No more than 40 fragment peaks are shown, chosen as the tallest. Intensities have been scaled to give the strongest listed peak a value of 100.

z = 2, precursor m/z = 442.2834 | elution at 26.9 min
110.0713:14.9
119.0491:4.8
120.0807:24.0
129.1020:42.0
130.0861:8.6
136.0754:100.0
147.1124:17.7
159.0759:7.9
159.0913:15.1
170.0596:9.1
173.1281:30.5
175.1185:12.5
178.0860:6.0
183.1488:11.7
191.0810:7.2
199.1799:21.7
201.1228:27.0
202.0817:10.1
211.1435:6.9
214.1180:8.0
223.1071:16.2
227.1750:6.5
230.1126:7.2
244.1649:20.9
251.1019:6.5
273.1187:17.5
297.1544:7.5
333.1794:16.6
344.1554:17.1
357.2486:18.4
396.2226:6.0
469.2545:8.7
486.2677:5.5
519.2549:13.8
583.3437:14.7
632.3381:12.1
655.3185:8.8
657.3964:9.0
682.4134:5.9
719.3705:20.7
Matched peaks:
147.11 y1+ +K
244.16 y2+ +P
657.40 y6+
227.18 b2+ +IL
129.10 y1-H2O+
130.09 y1-NH3+
199.18 a2+
Candidate: ILNVTVPK
Confidence: highly likely, 90%
Other possibilities: none close
Formula: C41H74N10O11
Calculated monoisotopic mass: 882.5539 Da
Precursor error: -1.8 ppm
Bonds covered: 3 of 7
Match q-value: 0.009
Measured neutral mass: 882.552 Da

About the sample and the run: The sample derives from Arabidopsis thaliana. Sample conditions: material: anthers; time: flower stage 12-15; genotype: QQS overexpression (35S:QQS-Flag); extract: anti-FLAG immunoprecipitation. The protein sample was treated with trypsin for digestion. Fragmentation: HCD; instrument: LTQ.